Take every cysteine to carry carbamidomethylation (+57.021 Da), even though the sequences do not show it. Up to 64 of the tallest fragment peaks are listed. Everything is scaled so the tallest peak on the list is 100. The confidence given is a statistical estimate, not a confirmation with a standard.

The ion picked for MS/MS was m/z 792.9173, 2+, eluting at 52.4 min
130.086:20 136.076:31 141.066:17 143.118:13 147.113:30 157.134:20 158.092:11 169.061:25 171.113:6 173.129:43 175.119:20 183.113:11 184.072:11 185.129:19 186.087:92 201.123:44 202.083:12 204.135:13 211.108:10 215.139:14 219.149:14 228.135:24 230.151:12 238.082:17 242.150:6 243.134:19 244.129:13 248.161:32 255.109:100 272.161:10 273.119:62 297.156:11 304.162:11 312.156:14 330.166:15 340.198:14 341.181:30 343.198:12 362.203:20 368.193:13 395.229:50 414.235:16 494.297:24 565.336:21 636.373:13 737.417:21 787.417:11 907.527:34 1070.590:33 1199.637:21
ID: ANSLEYGLTAAVFTK (0.99)
Modifications: none
Theoretical neutral mass: 1583.8195 Da
Error: +0.3 ppm
Matched intensity: 77%
Backbone bonds with an ion: 12 of 14
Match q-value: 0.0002
From protein: Retinaldehyde dehydrogenase 3 (ALDH1A3, A0A9L0SS01)
Residues the ladder does not order: A1-N2, G7-L8
Peak annotations: 147.11 is y1, 248.16 is y2, 395.23 is y3, 494.30 is y4, 565.34 is y5, 636.37 is y6, 737.42 is y7, 907.53 is y9, 1070.59 is y10, 1199.64 is y11, 186.09 is b2, 273.12 is b3, 130.09 is y1-NH3, 230.15 is y2-H2O, 169.06 is b2-NH3, 255.11 is b3-H2O, 368.19 is b4-H2O, 158.09 is a2, 143.12 is int(GL-CO), 171.11 is int(GL), 173.13 is int(SL-CO), 183.11 is int(SL-H2O), 184.07 is int(NS-H2O), 201.12 is int(SL), 202.08 is int(NS), 215.14 is int(LT), 242.15 is int(AAV), 243.13 is int(LE), 244.13 is int(TAA), 272.16 is int(GLT), 312.16 is int(SLE-H2O), 330.17 is int(SLE), 343.20 is int(GLTA), 136.08 is imm(Y)

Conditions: Origin (species): Equus caballus. Sample details: material: synovial fluid; health: healthy; collection: post mortem, abattoir; extract: ProteoMiner low-abundance protein enrichment, on-bead tryptic digest. Cleavage enzyme: trypsin. Measurements were performed with Q Exactive as the instrument.